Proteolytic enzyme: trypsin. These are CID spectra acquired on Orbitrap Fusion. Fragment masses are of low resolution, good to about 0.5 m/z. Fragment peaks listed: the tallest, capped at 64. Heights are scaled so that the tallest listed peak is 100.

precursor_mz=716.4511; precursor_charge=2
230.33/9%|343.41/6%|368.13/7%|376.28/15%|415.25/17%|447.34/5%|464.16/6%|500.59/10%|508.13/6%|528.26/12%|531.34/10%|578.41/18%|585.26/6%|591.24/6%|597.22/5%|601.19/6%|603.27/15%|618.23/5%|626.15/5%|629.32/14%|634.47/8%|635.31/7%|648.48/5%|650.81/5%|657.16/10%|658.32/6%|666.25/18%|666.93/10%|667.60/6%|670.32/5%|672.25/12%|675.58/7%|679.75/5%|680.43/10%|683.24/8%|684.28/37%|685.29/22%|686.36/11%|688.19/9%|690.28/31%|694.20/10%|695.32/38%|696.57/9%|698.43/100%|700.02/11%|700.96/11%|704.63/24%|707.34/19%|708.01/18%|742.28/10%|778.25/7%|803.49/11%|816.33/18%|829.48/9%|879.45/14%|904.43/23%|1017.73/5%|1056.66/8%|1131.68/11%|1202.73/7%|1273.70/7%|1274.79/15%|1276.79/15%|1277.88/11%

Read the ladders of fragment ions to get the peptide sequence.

Neutral mass 1430.888 Da (precursor m/z 716.4511, 2+).

The y series is read from the C-terminus and starts from water plus a proton (19.018):
y1 376.28: +357.26 = K(+229.16)
y3 603.27: +226.99 = possibly A + R, or L/I + N, or Q + V
y4 690.28: +87.01 = S
y5 803.49: +113.21 = L/I
y6 904.43: +100.94 = T
y7 1017.73: +113.30 = L/I
y8 1131.68: +113.95 = N
Subtract the last y ion from the whole peptide (MH+): 300.21 = A with the terminal +229.16

b ions, from the N-terminus, starting at a proton (1.007):
b2 415.25: +414.24 = possibly A + N, or G + Q, after taking off the terminal +229.16
b3 528.26: +113.01 = L/I
b4 629.32: +101.06 = T
b5 742.28: +112.96 = L/I
b6 829.48: +87.20 = S
b8 1056.66: +227.18 = possibly A + R, or L/I + N, or Q + V
Going from the last b ion to the whole peptide (MH+ minus water): 357.22 = K(+229.16)

Reading, N- to C-terminus: [TMT6plex]-ANLTLS[227.18 Da]K[TMT6plex] (unresolved stretches are given as masses). Each L may be isoleucine.

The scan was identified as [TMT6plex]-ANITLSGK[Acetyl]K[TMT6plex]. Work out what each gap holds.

227.18 Da is GK[Acetyl], whose residues add up to 227.127.
Peptide mass: 1430.886 Da (calculated).

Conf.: secure, 99%
Assignments: 376.28 -> y1; 603.27 -> y3; 690.28 -> y4; 803.49 -> y5; 904.43 -> y6; 1017.73 -> y7; 1131.68 -> y8; 415.25 -> b2; 528.26 -> b3; 629.32 -> b4; 742.28 -> b5; 829.48 -> b6; 1056.66 -> b8; 585.26 -> y3-H2O; 707.34 -> p-H2O²⁺